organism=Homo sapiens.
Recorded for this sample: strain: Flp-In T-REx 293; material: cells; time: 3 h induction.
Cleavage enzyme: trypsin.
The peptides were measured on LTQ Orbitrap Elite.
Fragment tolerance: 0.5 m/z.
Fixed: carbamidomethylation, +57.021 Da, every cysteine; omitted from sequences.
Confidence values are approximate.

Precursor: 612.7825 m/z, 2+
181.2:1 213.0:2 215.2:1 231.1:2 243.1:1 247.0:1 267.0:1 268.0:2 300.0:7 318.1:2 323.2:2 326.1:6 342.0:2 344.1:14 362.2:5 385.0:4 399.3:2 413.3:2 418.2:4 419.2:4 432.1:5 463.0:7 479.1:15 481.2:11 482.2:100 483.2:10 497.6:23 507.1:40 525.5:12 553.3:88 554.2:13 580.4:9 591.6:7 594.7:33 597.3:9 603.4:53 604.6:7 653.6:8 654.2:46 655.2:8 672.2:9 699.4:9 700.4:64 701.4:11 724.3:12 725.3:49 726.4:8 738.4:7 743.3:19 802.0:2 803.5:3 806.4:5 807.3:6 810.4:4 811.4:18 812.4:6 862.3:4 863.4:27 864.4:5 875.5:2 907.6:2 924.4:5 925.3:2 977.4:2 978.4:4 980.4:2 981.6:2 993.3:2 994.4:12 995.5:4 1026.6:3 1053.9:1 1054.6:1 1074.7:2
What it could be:
1. ETMYFAPSM[+15.9949]K[+4.0251] (prob. 99%)
PTMs: oxidation on M9 and a SILAC label on K10; Molecular formula: C54H77[2H]4N11O17S2; Calculated mass: 1223.5504 Da; Precursor error: +0.0 ppm; Share of listed intensity explained: 70%; Bond coverage: 6 of 9; Source protein: H/ACA ribonucleoprotein complex non-core subunit NAF1 (NAF1, Q96HR8); Organism: Homo sapiens; Measured neutral mass: 1223.550 Da; Residues the ladder does not order: E1-T2, S8-K10
Labelled peaks:
231.1 b2
344.1 b3-H2O
362.2 b3
385.0 y3
432.1 y7^2
482.2 y4
483.2 y4+i
497.6 y8^2
507.1 b4-H2O
553.3 y5
554.2 y5+i
603.4 p-H2O^2
654.2 b5-H2O
655.2 b5-H2O+i
672.2 b5
700.4 y6
701.4 y6+i
725.3 b6-H2O
726.4 b6-H2O+i
743.3 b6
863.4 y7
864.4 y7+i
994.4 y8
995.5 y8+i